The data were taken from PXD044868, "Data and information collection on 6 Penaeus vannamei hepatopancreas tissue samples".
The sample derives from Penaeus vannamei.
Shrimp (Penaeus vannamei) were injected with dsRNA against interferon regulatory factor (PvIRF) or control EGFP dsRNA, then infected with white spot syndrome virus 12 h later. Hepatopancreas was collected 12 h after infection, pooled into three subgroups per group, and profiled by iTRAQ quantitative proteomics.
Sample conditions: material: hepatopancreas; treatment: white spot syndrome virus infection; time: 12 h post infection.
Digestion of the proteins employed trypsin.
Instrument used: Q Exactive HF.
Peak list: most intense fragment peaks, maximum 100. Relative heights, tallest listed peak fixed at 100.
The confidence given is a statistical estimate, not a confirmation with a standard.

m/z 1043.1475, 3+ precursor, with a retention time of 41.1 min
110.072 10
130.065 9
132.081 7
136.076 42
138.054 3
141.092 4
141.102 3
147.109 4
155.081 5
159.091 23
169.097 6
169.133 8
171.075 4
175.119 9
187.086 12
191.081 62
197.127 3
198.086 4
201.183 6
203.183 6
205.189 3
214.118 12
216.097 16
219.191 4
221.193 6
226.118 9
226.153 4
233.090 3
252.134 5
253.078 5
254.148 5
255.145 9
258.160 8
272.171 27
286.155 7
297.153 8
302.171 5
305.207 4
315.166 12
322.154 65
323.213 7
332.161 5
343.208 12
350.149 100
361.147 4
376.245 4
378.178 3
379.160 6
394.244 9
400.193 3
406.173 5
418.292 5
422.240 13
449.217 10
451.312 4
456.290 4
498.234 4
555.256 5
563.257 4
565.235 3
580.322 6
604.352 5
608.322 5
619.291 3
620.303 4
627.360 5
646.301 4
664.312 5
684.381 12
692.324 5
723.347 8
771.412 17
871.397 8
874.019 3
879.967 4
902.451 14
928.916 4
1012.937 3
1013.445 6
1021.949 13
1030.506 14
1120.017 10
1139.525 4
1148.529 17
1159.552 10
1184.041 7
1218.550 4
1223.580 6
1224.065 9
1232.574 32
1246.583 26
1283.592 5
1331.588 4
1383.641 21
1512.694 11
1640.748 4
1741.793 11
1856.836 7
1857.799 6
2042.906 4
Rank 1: YWVNTPAGPVWDTQEHSEQMSGGNLAPR 99%
Elemental formula: C137H199N39O44S | Share of listed intensity explained: 73% | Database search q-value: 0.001 | Source protein: Protein containing Polysaccharide lyase family 8, central (C7M84_023750, A0A423U2Y7) | Organism: Penaeus vannamei | Neutral mass: 3126.421 Da | Order not shown by the fragments: Y1-W2, P9-V10, G23-N24
Peak labels: 110.072 = imm H; 136.076 = imm Y; 141.102 = PA-CO internal; 155.081 = GP internal; 159.091 = imm W; 169.097 = PA internal; 169.133 = PV-CO internal; 175.119 = y1+; 197.127 = PV internal; 198.086 = NT-H2O internal; 214.118 = VN internal; 216.097 = NT internal; 226.118 = PAG internal; 254.148 = GPV internal; 255.145 = y2-NH3+; 258.160 = WV-CO internal; 272.171 = y2+; 286.155 = WV internal; 297.153 = VNT-H2O internal; 315.166 = VNT internal; 322.154 = a2+; 343.208 = y3+; 350.149 = b2+; 422.240 = PAGPV internal; 449.217 = b3+; 456.290 = y4+; 498.234 = PVWD internal; 563.257 = b4+; 608.322 = PAGPVW internal; 627.360 = y6+; 646.301 = b5-H2O+; 664.312 = b5+; 684.381 = y7+; 692.324 = y13++; 771.412 = y8+; 871.397 = y16++; 902.451 = y9+; 928.916 = y17++; 1012.937 = y18-H2O++; 1013.445 = y18-NH3++; 1021.949 = y18++; 1030.506 = y10+; 1120.017 = y20++; 1139.525 = y21-H2O++; 1148.529 = y21++; 1159.552 = y11+; 1184.041 = y22++; 1223.580 = y23-H2O++; 1224.065 = y23-NH3++; 1232.574 = y23++; 1246.583 = y12+; 1331.588 = y25-NH3++; 1383.641 = y13+; 1512.694 = y14+; 1640.748 = y15+; 1741.793 = y16+; 1856.836 = y17+; 2042.906 = y18+